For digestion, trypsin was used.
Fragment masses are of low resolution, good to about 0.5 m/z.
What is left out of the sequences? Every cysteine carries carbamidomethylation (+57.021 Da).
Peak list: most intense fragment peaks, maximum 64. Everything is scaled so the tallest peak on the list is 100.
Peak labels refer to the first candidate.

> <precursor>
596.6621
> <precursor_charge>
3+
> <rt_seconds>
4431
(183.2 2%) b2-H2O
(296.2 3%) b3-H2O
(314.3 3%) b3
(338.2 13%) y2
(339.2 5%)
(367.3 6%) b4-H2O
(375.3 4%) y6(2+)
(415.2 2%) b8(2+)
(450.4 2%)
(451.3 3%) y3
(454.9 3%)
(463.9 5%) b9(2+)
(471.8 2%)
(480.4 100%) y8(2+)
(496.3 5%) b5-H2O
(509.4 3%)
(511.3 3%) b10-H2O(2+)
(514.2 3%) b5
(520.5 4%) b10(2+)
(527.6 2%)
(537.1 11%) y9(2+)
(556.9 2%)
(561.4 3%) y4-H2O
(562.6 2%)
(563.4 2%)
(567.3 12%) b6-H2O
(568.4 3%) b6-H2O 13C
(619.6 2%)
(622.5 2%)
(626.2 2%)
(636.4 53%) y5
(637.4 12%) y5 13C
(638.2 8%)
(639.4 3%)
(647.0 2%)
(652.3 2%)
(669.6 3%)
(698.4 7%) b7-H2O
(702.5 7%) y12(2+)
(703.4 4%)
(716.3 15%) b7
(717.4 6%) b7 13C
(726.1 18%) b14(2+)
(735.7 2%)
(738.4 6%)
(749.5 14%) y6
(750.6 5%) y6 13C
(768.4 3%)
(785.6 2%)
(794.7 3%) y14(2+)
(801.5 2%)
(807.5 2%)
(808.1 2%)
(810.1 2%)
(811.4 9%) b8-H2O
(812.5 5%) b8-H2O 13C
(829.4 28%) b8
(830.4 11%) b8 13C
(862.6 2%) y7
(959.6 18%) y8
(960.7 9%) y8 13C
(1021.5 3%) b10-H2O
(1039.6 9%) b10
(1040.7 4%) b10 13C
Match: EALAEAMIPLIGQLYR (99%)
Mods: none
Formula: C81H134N20O23S
Theoretical neutral mass: 1786.9651 Da
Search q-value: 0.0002